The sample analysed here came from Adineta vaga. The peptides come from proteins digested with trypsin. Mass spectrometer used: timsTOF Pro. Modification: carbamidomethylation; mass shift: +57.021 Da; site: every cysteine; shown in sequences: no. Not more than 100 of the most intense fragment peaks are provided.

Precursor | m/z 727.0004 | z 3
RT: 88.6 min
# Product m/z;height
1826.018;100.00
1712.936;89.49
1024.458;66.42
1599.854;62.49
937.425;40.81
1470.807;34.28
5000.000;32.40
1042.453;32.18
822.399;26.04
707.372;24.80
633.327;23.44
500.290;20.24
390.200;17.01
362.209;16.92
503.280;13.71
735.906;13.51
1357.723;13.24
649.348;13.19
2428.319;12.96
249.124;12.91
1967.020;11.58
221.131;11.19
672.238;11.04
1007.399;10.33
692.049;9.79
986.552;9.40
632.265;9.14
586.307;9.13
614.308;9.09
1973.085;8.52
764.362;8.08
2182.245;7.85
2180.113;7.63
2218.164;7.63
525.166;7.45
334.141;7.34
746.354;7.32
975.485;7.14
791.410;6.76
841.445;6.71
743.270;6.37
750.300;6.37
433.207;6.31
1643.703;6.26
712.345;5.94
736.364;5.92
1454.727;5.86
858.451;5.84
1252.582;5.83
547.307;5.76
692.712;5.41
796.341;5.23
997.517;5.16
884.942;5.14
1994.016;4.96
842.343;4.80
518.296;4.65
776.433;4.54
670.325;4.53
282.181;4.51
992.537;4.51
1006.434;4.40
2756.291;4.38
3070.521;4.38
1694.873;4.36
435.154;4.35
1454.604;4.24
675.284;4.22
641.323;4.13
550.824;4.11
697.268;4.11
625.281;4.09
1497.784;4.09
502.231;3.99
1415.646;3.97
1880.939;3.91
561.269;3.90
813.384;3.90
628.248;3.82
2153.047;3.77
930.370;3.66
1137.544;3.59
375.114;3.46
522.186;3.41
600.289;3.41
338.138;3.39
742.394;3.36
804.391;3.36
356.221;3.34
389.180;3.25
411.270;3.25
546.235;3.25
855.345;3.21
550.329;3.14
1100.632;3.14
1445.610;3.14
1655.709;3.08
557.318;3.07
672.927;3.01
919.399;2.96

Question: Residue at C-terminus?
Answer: The residue is lysine (K).

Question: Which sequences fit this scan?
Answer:
  LSVAFDMYDISDDGFIDQK [firm, 99%]

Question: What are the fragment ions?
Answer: 282.181 b3-H2O; 334.141 int. AFD; 375.114 int. SDDG; 390.200 y3; 433.207 int. VAFD; 435.154 int. DDGF; 500.290 b5-H2O; 503.280 y4; 518.296 b5; 525.166 int. DMYD; 633.327 b6; 707.372 y6; 736.364 a7; 746.354 b7-H2O; 764.362 b7; 804.391 y7-H2O; 822.399 y7; 937.425 y8; 1006.434 y9-H2O; 1024.458 y9; 1042.453 b9; 1137.544 y10; 1252.582 y11; 1415.646 y12; 1454.604 b13-H2O; 1643.703 y14-H2O

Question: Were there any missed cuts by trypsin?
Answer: None.

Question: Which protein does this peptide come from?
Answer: EF-hand domain-containing protein (EDS130_LOCUS14617, A0A814GFD7, Adineta ricciae), residues 107 to 125 (other genes whose proteins hold it: 4).

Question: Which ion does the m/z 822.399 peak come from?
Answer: The annotation at m/z 822.399 is y7, which stands for the last 7 residues (DGFIDQK), charge 1+.